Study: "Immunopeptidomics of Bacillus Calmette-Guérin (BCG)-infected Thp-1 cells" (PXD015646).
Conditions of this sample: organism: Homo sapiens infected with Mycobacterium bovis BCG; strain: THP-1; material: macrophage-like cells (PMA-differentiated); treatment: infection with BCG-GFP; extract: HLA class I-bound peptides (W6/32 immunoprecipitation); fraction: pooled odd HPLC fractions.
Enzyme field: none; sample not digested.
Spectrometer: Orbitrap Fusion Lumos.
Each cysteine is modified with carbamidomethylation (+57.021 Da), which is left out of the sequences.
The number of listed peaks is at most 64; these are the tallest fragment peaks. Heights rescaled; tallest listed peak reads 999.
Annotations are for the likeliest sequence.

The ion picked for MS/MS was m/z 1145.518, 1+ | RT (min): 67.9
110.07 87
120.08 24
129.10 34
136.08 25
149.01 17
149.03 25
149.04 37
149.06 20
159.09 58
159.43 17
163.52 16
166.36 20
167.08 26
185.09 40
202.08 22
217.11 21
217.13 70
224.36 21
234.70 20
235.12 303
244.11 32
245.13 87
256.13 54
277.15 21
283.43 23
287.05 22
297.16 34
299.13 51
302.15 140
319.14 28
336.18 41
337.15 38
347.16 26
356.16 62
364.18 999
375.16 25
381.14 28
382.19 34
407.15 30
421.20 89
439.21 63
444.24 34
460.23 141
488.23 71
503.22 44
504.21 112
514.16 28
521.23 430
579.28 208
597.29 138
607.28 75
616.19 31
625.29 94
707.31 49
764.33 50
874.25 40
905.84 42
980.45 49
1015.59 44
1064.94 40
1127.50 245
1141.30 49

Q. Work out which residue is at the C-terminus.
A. Residue: phenylalanine (F).

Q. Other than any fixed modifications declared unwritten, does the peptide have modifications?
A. The answer is no.

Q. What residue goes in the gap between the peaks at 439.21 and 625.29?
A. With a residue mass of 186.08, tryptophan (W) matches the gap of 186.08.

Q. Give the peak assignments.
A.
- y3 +NGF, 337.15
- y5 +PS, 521.23
- y6 +W, 707.31
- y7 +G, 764.33
- b2 +HP, 235.12
- b3 +F, 382.19
- b4 +G, 439.21
- b5 +W, 625.29
- b9, 980.45
- y3-H2O, 319.14
- y5-H2O, 503.22
- y5-NH3, 504.21
- b5-H2O, 607.28
- a5, 597.29
- precursor-H2O, 1127.50
- int(PSN), 299.13
- int(PFG), 302.15
- int(PSNG), 356.16
- int(PFGW), 488.23
- immonium H, 110.07
- immonium F, 120.08
- immonium W, 159.09

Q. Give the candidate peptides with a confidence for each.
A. HPFGWPSNGF (confident, 99%)